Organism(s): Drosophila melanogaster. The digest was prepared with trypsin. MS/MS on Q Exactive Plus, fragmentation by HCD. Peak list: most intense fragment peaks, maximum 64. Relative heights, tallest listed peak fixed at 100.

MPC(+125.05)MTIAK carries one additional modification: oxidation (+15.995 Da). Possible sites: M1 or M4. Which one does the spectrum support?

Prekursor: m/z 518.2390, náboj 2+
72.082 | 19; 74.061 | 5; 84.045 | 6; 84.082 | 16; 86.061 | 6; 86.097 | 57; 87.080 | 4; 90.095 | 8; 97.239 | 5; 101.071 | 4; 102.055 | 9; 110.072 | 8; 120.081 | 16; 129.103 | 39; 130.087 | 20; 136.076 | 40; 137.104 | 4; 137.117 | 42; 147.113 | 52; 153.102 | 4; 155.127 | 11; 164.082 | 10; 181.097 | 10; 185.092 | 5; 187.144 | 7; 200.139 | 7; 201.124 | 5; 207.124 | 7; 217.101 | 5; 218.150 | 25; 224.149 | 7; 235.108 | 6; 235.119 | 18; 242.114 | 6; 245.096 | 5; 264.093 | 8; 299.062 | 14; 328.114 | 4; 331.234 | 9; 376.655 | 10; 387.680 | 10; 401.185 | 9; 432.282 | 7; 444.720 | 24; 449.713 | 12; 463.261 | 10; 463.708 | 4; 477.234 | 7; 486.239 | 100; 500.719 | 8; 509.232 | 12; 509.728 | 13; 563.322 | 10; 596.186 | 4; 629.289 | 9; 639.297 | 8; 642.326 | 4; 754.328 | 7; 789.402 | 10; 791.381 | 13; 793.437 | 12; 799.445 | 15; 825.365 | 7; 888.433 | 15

Localization to M1 is in line with y7^2 at 444.720, y6 at 791.381 and y7 at 888.433; localization to M4 is not. Position of the modification: M1. Written out: M(+15.99)PC(+125.05)MTIAK.

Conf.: 0.99
Peak labels: 74.061 -> imm(T); 84.082 -> imm(K-NH3); 86.097 -> imm(L/I); 129.103 -> y1-H2O; 130.087 -> y1-NH3; 147.113 -> y1; 181.097 -> b2-CH4SO; 200.139 -> y2-H2O; 201.124 -> y2-NH3; 217.101 -> a2; 218.150 -> y2; 245.096 -> b2; 331.234 -> y3; 387.680 -> y6-NH3^2; 432.282 -> y4; 444.720 -> y7^2; 486.239 -> p-CH4SO^2; 509.232 -> p-H2O^2; 509.728 -> p-NH3^2; 563.322 -> y5; 754.328 -> b6-CH4SO; 791.381 -> y6; 825.365 -> b7-CH4SO; 888.433 -> y7